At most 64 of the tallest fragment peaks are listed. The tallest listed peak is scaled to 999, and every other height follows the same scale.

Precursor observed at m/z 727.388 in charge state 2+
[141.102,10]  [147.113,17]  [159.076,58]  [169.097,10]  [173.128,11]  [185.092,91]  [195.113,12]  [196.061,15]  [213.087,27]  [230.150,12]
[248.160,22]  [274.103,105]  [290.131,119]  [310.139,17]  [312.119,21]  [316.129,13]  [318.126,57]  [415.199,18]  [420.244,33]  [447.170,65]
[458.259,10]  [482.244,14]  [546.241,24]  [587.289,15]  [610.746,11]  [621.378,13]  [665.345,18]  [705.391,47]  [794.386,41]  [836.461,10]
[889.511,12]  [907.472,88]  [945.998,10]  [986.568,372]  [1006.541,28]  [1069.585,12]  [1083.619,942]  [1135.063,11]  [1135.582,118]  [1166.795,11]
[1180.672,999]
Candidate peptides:
1. SADPPPAIWVATTK (99%)
Mods: none
Elemental formula: C67H104N16O20
Monoisotopic mass: 1452.7613 Da
Matched intensity: 79%
Bond coverage: 9 of 13
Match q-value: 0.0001
Precursor neutral mass: 1452.761 Da
Assignments: 147.11 y(1); 248.16 y(2); 420.24 y(4); 705.39 y(6); 889.51 y(8); 986.57 y(9); 1083.62 y(10); 1180.67 y(11); 159.08 b(2); 274.10 b(3); 230.15 y(2)-H2O; 141.10 int PA-CO; 169.10 int PA; 185.09 int DP-CO; 195.11 int PP; 213.09 int DP; 310.14 int DPP

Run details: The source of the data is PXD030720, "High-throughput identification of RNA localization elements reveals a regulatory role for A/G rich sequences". Material from Mus musculus was analysed. Experimental condition: material: RNA pull-down eluate from differentiated neuronal cell lysate; extract: desthiobiotinylated RNA affinity purification. Peptides were produced with trypsin as the protease. Spectra from Q Exactive HF. Fragment m/z values are singly charged equivalents where a charge could be assigned, and as recorded otherwise.